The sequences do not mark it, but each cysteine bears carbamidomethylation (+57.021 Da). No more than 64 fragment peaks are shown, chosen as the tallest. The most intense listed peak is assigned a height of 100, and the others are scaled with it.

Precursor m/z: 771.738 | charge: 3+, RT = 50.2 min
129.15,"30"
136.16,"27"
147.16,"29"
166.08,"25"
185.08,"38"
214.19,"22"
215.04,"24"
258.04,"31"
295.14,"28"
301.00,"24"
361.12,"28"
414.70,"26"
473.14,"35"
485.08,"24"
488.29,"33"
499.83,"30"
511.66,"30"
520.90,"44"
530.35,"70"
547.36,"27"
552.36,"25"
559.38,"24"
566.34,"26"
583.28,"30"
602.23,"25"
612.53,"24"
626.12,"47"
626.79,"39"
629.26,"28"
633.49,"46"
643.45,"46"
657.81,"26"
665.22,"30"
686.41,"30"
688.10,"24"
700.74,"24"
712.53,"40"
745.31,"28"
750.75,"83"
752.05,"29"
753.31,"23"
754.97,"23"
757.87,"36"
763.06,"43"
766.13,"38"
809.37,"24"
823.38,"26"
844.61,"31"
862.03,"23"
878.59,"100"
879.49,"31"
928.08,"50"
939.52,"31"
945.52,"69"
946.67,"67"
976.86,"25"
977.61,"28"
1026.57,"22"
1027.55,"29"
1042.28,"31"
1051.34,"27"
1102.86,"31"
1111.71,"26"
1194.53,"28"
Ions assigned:
147.16: y(1)+ +K
473.14: y(4)+ +AVR
530.35: y(5)+ +G
643.45: y(6)+ +I
844.61: y(8)+ +SN
945.52: y(9)+ +T
602.23: y(12)++ +TGV
688.10: y(14)++ +TA
809.37: y(16)++ +NE
976.86: y(19)++ +VVH
700.74: y(20)+++ +M[+15.9949]
214.19: b(2)+ +[+43.0058]-AV
361.12: b(3)+ +M[+15.9949]
559.38: b(5)+ +VV
939.52: b(8)+ +HNE
520.90: b(9)++ +T
1111.71: b(10)+ +A
129.15: y(1)-H2O+
1026.57: y(10)-H2O+
1027.55: y(10)-NH3+
1194.53: b(11)-H2O+
766.13: parent-H2O+++
Peptide: [+43.0058]-AVM[+15.9949]VVHNETATGVTSNIGAVRK
Est. probability: 0.70
Neutral mass: 2312.192 Da

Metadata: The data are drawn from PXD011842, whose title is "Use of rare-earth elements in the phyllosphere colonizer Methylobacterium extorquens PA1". Sample origin: Methylorubrum extorquens PA1. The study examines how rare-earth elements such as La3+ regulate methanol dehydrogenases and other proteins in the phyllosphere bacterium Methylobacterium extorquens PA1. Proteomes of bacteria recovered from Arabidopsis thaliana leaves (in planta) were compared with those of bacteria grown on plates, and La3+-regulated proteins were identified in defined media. Sample details: strain: PA1; material: bacterial cells. Digestion was done with trypsin. Run on Orbitrap Fusion, fragmented with HCD. MS2 resolution: low (0.5 m/z tolerance).